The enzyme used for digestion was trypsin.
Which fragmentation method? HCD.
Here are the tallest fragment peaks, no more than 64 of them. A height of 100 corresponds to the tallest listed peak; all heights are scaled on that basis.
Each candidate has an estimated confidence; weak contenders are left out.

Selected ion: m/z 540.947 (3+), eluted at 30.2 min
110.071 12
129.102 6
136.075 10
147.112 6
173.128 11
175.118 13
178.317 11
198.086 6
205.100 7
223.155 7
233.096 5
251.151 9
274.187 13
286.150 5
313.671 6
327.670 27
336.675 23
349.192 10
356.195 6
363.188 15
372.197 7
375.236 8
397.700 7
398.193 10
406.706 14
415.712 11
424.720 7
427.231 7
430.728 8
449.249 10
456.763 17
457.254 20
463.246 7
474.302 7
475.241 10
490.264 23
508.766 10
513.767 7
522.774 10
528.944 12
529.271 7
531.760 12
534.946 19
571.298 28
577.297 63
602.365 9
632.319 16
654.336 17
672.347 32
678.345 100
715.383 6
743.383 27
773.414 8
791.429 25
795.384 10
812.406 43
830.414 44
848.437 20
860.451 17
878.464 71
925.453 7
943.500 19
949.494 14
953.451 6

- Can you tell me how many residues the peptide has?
  The peptide has 15 residues.

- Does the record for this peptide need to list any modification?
  No modification to report.

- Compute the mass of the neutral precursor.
  1619.819 Da, from (m/z − 1.00728) × 3.

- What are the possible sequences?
  RNSVNTASLTSSEVR [near certain, 99%]

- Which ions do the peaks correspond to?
  y1: 175.12
y2: 274.19
y4: 490.26
y5: 577.30
y6: 678.35
y7: 791.43
y8: 878.46
y9: 949.49
b4: 457.25
b5: 571.30
b5^2: 286.15
b6: 672.35
b6^2: 336.68
b7: 743.38
b7^2: 372.20
b8: 830.41
b8^2: 415.71
b9: 943.50
b10^2: 522.77
y7-H2O: 773.41
y8-H2O: 860.45
y8-H2O^2: 430.73
b6-H2O: 654.34
b6-H2O^2: 327.67
b7-H2O^2: 363.19
b8-H2O: 812.41
b8-H2O^2: 406.71
b9-H2O^2: 463.25
b10-H2O^2: 513.77
a7: 715.38
precursor-H2O^3: 534.95

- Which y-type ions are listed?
  y1, y2, y4, y5, y6, y7, y8 and y9.

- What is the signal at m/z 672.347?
  The ion at m/z 672.347 is b6, corresponding to the first 6 residues (RNSVNT), charge 1+.